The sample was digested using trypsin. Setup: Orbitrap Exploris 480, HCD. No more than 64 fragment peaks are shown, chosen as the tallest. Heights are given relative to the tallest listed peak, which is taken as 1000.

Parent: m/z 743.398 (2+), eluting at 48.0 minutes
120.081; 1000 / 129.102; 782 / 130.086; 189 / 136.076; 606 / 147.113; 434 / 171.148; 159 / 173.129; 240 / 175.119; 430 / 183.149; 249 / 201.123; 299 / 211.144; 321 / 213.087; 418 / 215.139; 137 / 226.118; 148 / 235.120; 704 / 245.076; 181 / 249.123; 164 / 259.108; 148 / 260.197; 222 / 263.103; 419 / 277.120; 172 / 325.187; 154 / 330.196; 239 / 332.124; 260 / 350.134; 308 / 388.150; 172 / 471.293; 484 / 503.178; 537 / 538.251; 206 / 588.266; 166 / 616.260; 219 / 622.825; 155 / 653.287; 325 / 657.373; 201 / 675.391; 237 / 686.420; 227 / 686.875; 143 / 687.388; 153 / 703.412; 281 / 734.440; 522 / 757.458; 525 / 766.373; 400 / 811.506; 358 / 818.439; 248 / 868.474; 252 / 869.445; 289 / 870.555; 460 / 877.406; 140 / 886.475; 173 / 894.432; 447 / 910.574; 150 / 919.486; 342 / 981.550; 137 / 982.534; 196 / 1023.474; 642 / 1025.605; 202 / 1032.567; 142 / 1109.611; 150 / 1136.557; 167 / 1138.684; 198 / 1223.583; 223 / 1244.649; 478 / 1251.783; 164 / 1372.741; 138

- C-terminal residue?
  K = lysine.

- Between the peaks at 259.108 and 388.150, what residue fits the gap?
  The spacing comes out at 129.042. That corresponds to glutamate (E), residue mass 129.043.

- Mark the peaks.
  y1 (147.113) | y4 (471.293) | y6 (686.420) | y7 (757.458) | b2 (259.108) | b3 (388.150) | b4 (503.178) | b5 (616.260) | y1-H2O (129.102) | y1-NH3 (130.086) | a5 (588.266) | internal PQV (325.187) | Imm-F (120.081)

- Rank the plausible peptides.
  (-17.03)-QFEDILASKPQVK
Conf.: near certain
Alternative assignments: nothing close
Looks chimeric with: FDSLEQLDEFSR (2+), giving y1 (175.119) | b2 (263.103) | b3 (350.134) | y5 (653.287) | y6 (766.373) | y7 (894.432) | y8 (1023.474) | y9 (1136.557) | y10 (1223.583)